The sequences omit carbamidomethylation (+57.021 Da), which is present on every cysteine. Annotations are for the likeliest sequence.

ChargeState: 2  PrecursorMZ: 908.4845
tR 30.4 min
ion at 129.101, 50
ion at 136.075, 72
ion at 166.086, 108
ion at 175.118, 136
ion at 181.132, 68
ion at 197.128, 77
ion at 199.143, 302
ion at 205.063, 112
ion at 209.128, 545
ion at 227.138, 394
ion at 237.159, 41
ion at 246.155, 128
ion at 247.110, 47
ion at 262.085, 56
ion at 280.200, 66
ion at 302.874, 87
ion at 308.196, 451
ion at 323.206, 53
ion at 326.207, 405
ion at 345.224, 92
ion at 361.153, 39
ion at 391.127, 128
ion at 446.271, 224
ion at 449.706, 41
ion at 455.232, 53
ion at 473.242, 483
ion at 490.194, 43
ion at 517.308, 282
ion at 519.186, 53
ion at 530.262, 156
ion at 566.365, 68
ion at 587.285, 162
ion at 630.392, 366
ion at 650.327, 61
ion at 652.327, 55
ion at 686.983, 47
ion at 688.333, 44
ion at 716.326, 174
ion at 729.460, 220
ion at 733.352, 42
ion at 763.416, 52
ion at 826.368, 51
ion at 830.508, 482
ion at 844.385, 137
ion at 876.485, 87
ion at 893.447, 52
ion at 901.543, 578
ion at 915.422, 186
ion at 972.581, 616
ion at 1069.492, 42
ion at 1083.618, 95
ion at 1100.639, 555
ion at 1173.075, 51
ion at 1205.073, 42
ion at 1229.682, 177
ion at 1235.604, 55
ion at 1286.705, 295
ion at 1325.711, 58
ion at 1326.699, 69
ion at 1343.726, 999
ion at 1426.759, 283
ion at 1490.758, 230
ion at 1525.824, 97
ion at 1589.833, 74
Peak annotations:
ion	m/z
y1	175.118
y2	246.155
y3	345.224
y4	446.271
y5	517.308
y6	630.392
y7	729.460
y8	830.508
y9	901.543
y10	972.581
y11	1100.639
y12	1229.682
y13	1286.705
y14	1343.726
y15	1490.758
y16	1589.833
b2	227.138
b3	326.207
b4	473.242
b5	530.262
b6	587.285
b7	716.326
b8	844.385
b9	915.422
y11-NH3	1083.618
y14-H2O	1325.711
y14-NH3	1326.699
y15-CH4SO	1426.759
y16-CH4SO	1525.824
b2-H2O	209.128
b3-H2O	308.196
b4-H2O	455.232
b7-CH4SO	652.327
b8-H2O	826.368
b11-H2O	1069.492
a2	199.143
a7	688.333
precursor-CH4SO²⁺	876.485
int M(ox)G	205.063
int VM(ox)	247.110
int M(ox)GG	262.085
int VM(ox)GG	361.153
int M(ox)GGE	391.127
Candidate peptides:
* (+26)-ISVM(ox)GGEQAATVLATVAR | 0.85
Modified residues: an acetaldehyde adduct on the N-terminus and oxidation on M4
Precursor mass error: -0.9 ppm
Share of listed intensity explained: 89%
Bonds covered: 16 of 17
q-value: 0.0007
Protein match: Methylcrotonoyl-CoA carboxylase beta chain, mitochondrial (Mccc2, Q3ULD5)
Species: Mus musculus
Precursor neutral mass: 1814.954 Da
Order taken from the database: I1-S2

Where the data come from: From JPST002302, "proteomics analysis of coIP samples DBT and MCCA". Sample: Mus musculus. Proteins were digested with trypsin. Fragmentation by HCD; spectra measured on Q Exactive.